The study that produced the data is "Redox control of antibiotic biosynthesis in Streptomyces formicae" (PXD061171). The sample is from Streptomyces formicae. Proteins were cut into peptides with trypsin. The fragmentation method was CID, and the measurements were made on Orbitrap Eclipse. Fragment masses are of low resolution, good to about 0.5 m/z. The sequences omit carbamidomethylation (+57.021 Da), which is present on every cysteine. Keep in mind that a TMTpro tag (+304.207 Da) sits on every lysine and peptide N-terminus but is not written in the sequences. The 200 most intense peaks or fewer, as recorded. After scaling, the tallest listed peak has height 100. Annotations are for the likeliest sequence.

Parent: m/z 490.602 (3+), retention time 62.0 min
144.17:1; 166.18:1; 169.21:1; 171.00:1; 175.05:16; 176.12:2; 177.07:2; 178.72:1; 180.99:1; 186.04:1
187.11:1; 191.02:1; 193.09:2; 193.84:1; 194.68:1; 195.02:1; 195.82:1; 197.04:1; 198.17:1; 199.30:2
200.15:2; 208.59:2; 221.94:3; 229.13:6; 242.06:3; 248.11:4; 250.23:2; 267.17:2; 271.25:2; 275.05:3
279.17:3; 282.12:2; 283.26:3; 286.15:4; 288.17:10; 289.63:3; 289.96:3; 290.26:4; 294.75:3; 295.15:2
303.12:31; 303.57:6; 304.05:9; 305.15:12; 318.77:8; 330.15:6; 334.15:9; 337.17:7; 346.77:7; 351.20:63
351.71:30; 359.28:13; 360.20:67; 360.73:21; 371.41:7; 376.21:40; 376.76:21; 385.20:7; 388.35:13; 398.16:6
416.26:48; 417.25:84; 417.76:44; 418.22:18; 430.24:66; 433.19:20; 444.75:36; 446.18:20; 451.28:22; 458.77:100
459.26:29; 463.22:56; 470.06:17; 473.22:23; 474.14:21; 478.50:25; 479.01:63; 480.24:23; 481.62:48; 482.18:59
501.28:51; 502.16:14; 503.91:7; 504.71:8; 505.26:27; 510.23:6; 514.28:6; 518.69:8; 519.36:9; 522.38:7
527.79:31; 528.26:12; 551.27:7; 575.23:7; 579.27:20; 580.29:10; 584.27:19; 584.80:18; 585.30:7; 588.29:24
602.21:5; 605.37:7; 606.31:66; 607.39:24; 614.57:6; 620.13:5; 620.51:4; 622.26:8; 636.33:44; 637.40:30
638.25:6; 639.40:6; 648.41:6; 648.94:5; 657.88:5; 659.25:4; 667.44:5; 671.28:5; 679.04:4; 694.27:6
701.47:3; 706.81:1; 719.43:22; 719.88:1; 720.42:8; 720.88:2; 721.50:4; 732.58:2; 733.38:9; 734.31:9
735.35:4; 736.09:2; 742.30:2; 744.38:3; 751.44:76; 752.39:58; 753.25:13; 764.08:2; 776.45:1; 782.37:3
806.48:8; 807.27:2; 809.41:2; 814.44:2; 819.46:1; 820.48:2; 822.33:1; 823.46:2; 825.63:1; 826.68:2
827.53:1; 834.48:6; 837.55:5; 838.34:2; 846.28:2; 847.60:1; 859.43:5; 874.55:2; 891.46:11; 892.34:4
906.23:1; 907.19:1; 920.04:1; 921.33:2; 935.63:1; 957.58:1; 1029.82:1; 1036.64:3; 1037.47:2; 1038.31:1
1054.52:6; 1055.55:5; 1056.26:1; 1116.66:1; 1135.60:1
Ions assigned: 751.44 y6, 606.31 b3, 416.26 y3, 636.33 y5, 417.76 b5++, 376.21 b1 or y6++, 527.79 b7++, 303.12 y2, 505.26 b2, 607.39 b3 iso1, 588.29 b3-H2O, 719.43 b4, 433.19 y7++, 579.27 y4, 446.18 b6++, 584.27 b8++, 175.05 y1, 891.46 b6, 580.29 y4 iso1, 734.31 y6-NH3, 733.38 y6-H2O, 318.77 y5++, 1054.52 b7, 834.48 b5, 735.35 y6-NH3 iso1, 286.15 y2-NH3, 892.34 b6 iso1
Match: AETIDGYIQR
Match confidence: 99%
Could also be: none found
Mods: only the fixed ones; Formula: C58[13C]7H105N15[15N]2O21; Calculated mass: 1468.7846 Da; Backbone bonds with an ion: 8 of 9; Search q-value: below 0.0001; Protein match: Molybdenum cofactor sulfurase (KY5_0639c, A0A291Q2E4); Location: 408-417; Species: Streptomyces formicae; Order taken from the database: A1-E2